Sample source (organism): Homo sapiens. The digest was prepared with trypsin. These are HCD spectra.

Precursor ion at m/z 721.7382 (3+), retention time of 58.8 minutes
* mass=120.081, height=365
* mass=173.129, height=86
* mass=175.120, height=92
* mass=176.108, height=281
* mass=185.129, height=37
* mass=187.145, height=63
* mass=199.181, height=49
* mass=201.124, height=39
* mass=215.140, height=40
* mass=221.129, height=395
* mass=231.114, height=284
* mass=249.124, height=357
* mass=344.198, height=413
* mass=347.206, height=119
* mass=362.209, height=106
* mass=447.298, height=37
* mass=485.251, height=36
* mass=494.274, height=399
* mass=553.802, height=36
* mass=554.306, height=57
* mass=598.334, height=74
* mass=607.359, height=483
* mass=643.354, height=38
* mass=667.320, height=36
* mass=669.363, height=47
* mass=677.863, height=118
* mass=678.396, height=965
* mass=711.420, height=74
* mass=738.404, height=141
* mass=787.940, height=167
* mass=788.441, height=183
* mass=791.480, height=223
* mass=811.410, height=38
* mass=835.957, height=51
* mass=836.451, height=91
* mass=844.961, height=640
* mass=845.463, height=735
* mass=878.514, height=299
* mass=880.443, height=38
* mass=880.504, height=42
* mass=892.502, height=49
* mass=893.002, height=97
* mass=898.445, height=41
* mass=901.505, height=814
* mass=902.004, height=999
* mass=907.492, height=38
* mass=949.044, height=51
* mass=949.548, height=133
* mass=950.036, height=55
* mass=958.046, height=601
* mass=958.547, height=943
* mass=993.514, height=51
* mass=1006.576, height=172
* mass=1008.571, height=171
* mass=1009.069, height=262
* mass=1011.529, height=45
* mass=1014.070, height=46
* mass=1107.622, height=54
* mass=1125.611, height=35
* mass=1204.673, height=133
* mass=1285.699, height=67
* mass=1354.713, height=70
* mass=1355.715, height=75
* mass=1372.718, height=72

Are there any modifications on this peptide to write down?
No.

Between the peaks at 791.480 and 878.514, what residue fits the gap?
The gap equals 87.034 and corresponds to serine (S), which has a residue mass of 87.032.

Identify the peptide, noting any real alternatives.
{"FTILNVRDPTGASIALFTAR": "99%"}

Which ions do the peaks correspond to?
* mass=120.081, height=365 [immonium F]
* mass=173.129, height=86 [int SI-CO]
* mass=175.120, height=92 [y1]
* mass=176.108, height=281 [unassigned]
* mass=185.129, height=37 [int IA]
* mass=187.145, height=63 [int TI-CO]
* mass=199.181, height=49 [unassigned]
* mass=201.124, height=39 [int SI]
* mass=215.140, height=40 [int TI]
* mass=221.129, height=395 [a2]
* mass=231.114, height=284 [b2-H2O]
* mass=249.124, height=357 [b2]
* mass=344.198, height=413 [b3-H2O]
* mass=347.206, height=119 [y3]
* mass=362.209, height=106 [b3]
* mass=447.298, height=37 [unassigned]
* mass=485.251, height=36 [int NVRD]
* mass=494.274, height=399 [y4]
* mass=553.802, height=36 [unassigned]
* mass=554.306, height=57 [unassigned]
* mass=598.334, height=74 [unassigned]
* mass=607.359, height=483 [y5]
* mass=643.354, height=38 [b12++]
* mass=667.320, height=36 [unassigned]
* mass=669.363, height=47 [unassigned]
* mass=677.863, height=118 [b13-H2O++]
* mass=678.396, height=965 [y6]
* mass=711.420, height=74 [unassigned]
* mass=738.404, height=141 [y14++]
* mass=787.940, height=167 [y15++]
* mass=788.441, height=183 [y15++ iso1]
* mass=791.480, height=223 [y7]
* mass=811.410, height=38 [unassigned]
* mass=835.957, height=51 [y16-H2O++]
* mass=836.451, height=91 [y16-NH3++]
* mass=844.961, height=640 [y16++]
* mass=845.463, height=735 [y16++ iso1]
* mass=878.514, height=299 [y8]
* mass=880.443, height=38 [unassigned]
* mass=880.504, height=42 [unassigned]
* mass=892.502, height=49 [y17-H2O++]
* mass=893.002, height=97 [y17-H2O++ iso1]
* mass=898.445, height=41 [unassigned]
* mass=901.505, height=814 [y17++]
* mass=902.004, height=999 [y17++ iso1]
* mass=907.492, height=38 [unassigned]
* mass=949.044, height=51 [y18-H2O++]
* mass=949.548, height=133 [y9]
* mass=950.036, height=55 [unassigned]
* mass=958.046, height=601 [y18++]
* mass=958.547, height=943 [y18++ iso1]
* mass=993.514, height=51 [unassigned]
* mass=1006.576, height=172 [y10]
* mass=1008.571, height=171 [y19++]
* mass=1009.069, height=262 [y19++ iso1]
* mass=1011.529, height=45 [unassigned]
* mass=1014.070, height=46 [unassigned]
* mass=1107.622, height=54 [y11]
* mass=1125.611, height=35 [unassigned]
* mass=1204.673, height=133 [y12]
* mass=1285.699, height=67 [b12]
* mass=1354.713, height=70 [b13-H2O]
* mass=1355.715, height=75 [b13-H2O iso1]
* mass=1372.718, height=72 [b13]

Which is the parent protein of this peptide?
Tyrosine-protein phosphatase non-receptor type 9 (PTPN9, P43378), residues 96 to 115.

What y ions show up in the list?
y1, y3, y4, y5, y6, y7, y8, y9, y10, y11, y12, y14, y15, y16, y17, y18 and y19.

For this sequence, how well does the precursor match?
Using the theoretical m/z of 721.7355, one obtains an error of +3.7 ppm.